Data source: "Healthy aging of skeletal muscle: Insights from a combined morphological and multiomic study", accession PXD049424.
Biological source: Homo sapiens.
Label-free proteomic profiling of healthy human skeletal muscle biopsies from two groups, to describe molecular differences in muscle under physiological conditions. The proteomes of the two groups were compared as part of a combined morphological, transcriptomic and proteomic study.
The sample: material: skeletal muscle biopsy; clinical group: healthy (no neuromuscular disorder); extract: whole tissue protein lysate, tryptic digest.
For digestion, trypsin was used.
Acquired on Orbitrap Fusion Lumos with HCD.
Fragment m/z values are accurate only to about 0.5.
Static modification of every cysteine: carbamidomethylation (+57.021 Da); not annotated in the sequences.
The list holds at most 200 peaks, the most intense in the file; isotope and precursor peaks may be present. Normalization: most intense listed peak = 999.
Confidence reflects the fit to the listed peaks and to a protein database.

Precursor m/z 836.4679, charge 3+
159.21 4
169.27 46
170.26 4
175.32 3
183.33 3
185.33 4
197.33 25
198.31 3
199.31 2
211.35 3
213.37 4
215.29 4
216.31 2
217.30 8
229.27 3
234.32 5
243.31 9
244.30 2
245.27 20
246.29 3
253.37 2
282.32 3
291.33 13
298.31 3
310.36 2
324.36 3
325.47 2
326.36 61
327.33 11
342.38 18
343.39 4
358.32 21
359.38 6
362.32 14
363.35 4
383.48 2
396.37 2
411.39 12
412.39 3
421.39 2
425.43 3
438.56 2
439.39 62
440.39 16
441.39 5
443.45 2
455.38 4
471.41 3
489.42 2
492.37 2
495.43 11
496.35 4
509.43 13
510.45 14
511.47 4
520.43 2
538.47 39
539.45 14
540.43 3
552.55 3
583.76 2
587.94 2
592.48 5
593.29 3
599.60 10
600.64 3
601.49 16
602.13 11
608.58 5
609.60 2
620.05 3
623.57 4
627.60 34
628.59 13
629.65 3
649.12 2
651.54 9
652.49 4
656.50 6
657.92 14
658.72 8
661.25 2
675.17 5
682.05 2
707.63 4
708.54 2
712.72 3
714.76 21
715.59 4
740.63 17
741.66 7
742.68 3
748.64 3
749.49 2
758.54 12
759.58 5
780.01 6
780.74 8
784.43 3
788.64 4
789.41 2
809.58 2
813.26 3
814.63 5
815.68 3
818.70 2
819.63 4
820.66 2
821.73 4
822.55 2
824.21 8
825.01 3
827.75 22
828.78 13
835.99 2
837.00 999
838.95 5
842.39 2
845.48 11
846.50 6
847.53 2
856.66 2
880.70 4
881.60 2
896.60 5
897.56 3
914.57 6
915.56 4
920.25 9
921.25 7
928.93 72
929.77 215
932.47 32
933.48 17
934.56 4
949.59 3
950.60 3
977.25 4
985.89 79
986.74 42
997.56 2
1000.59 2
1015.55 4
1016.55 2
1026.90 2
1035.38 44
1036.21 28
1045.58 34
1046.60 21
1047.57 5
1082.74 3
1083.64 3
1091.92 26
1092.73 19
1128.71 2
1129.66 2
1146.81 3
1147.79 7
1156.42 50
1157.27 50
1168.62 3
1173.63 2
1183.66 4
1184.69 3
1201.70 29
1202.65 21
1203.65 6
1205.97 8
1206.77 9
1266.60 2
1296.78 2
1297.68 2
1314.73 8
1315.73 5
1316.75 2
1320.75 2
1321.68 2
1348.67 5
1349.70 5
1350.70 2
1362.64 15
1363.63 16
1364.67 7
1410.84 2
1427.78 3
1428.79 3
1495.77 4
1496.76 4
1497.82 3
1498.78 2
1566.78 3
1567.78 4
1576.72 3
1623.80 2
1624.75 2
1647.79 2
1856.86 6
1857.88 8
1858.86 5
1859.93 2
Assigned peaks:
  159.21 W immonium
  169.27 a2
  197.33 b2
  217.30 y2-NH3
  234.32 y2
  291.33 y3
  326.36 b3
  362.32 y4
  363.35 y4 iso1
  439.39 b4
  440.39 b4 iso1
  509.43 y5
  538.47 b5
  539.45 b5 iso1
  651.54 b6
  652.49 b6 iso1
  656.50 y6
  788.64 y15^2
  824.21 y16^2
  928.93 y18^2
  985.89 y19^2
  1035.38 y20^2
  1091.92 y21^2
  1156.42 y22^2
  1205.97 y23^2
  1362.64 y13
  1363.63 y13 iso1
Hits: {"PVELVIPIAGRPPPAASWFFAGSK": "99%"}
PTMs: none
Formula: C121H183N29O29
Monoisotopic mass: 2506.3737 Da
Mass error: +3.3 ppm
Explained intensity: 22%
Bond coverage: 14 of 23
Protein: Titin (TTN, Q8WZ42)
Protein positions: 30682-30705
Species: Homo sapiens
Observed mass: 2506.382 Da